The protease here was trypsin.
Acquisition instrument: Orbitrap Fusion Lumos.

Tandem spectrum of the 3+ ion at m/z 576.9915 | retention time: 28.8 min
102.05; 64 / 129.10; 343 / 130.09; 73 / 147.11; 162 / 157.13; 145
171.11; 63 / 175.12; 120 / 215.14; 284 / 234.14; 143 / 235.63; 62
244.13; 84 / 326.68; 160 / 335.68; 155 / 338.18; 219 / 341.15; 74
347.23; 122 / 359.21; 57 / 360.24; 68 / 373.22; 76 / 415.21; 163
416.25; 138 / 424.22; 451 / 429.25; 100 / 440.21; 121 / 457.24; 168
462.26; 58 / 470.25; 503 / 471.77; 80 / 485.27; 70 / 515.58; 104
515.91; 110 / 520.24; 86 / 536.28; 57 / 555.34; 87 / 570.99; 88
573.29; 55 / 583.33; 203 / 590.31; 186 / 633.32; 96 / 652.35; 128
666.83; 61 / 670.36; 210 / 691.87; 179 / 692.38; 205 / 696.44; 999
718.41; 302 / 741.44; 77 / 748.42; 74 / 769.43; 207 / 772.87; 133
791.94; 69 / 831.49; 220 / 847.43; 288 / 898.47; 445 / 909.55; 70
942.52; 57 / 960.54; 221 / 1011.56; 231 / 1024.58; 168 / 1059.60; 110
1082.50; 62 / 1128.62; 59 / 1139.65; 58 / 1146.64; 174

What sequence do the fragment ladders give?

For precursor m/z 576.9915 and charge 3+: neutral mass 1727.953 Da.

Series: y; read from: C-terminus; start: water plus a proton (19.018):
y1 147.11: +128.09 = K
y2 234.14: +87.03 = S
y3 347.23: +113.09 = L/I
y4 462.26: +115.03 = D
y5 590.31: +128.05 = Q
y6 718.41: +128.10 = K
y7 831.49: +113.08 = L/I
y8 960.54: +129.05 = E
y9 1059.60: +99.06 = V
y10 1146.64: +87.04 = S
The last y ion falls 582.32 short of MH+, which corresponds to a gap (residues unknown)

b series from the N-terminal end, starting value H+ (1.007):
b 470.25: +469.24 = a gap (residues unknown)
b 583.33: +113.08 = L/I
b 670.36: +87.03 = S
b 769.43: +99.07 = V
b 898.47: +129.04 = E
b 1011.56: +113.09 = L/I
b 1139.65: +128.09 = K

From these steps alone: <gap 469.24>LSVELKQDLSK. Leu and Ile weigh the same, so both are written L.

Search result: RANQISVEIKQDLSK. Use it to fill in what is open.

The gap of 469.24 is RANQ, calculated 469.240.
Total: 1727.953 Da calculated, 1727.953 Da from the precursor.

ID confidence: 0.99
What each peak is: y1 = 147.11 | y2 = 234.14 | y3 = 347.23 | y4 = 462.26 | y5 = 590.31 | y6 = 718.41 | y7 = 831.49 | y7^2+ = 416.25 | y8 = 960.54 | y9 = 1059.60 | y10 = 1146.64 | b4 = 470.25 | b4^2+ = 235.63 | b5 = 583.33 | b6 = 670.36 | b6^2+ = 335.68 | b7 = 769.43 | b8 = 898.47 | b9 = 1011.56 | b10 = 1139.65 | b12^2+ = 691.87 | b13^2+ = 748.42 | b14^2+ = 791.94 | y1-H2O = 129.10 | y1-NH3 = 130.09 | y5-NH3 = 573.29 | y8-H2O = 942.52 | y8-H2O^2+ = 471.77 | y10-H2O = 1128.62 | b6-H2O = 652.35 | b6-H2O^2+ = 326.68 | a5 = 555.34 | a7 = 741.44 | precursor-H2O^3+ = 570.99 | int(IKQD) = 485.27 | immonium E = 102.05 | b12^2+ isotope = 692.38
Probable co-eluting peptide: KDNVPILPTR/2 at m/z 576.84, with y1 = 175.12 | b2 = 244.13 | y3 = 373.22 | b4 = 457.24 | y6 = 696.44 | y8 = 909.55 | y9 = 1024.58